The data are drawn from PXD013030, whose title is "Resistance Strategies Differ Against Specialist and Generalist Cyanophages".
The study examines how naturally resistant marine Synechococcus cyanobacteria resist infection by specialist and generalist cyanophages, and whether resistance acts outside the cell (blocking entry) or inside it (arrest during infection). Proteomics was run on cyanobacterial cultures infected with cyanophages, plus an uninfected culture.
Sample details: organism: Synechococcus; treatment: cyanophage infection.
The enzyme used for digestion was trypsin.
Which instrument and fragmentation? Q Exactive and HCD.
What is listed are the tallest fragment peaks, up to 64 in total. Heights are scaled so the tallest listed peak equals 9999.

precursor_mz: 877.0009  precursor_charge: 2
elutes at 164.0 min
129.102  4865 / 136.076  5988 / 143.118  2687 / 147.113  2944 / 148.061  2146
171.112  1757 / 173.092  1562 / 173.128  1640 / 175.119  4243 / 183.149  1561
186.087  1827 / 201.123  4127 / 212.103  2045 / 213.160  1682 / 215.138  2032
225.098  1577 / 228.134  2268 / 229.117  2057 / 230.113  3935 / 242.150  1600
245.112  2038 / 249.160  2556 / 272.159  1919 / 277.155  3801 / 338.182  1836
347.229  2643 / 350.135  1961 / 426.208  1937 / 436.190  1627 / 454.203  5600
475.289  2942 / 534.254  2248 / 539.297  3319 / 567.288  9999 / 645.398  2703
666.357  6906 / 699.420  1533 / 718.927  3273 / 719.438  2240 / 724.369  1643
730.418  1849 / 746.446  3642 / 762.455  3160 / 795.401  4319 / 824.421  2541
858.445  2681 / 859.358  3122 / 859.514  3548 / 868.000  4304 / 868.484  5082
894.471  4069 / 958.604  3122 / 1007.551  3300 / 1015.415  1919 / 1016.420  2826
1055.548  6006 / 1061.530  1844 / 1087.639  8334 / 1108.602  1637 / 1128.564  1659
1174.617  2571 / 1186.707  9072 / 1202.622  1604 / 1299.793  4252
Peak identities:
y1 147.11
y3 347.23
y4 475.29
y6 645.40
y7 746.45
y8 859.51
y9 958.60
y10 1087.64
y11 1186.71
y12 1299.79
y13 2+ 718.93
y14 2+ 762.46
b2 230.11
b4 454.20
b5 567.29
b6 666.36
b7 795.40
b8 894.47
b9 1007.55
b10 1108.60
y1-H2O 129.10
b2-H2O 212.10
b4-H2O 436.19
a4 426.21
a5 539.30
prec-H2O 2+ 868.00
prec-NH3 2+ 868.48
int. GI-CO 143.12
int. GI 171.11
int. TV-CO 173.13
int. TV 201.12
int. LV 213.16
int. LT 215.14
int. SH 225.10
int. VE 229.12
int. IQ 242.15
int. LTG 272.16
int. SHL 338.18
Top hit: TQSHLVEVLTGIQTVK - 90%
Modified residues: none; Molecular formula: C77H133N21O25; Theoretical neutral mass: 1751.9781 Da; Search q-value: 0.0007; Observed mass: 1751.987 Da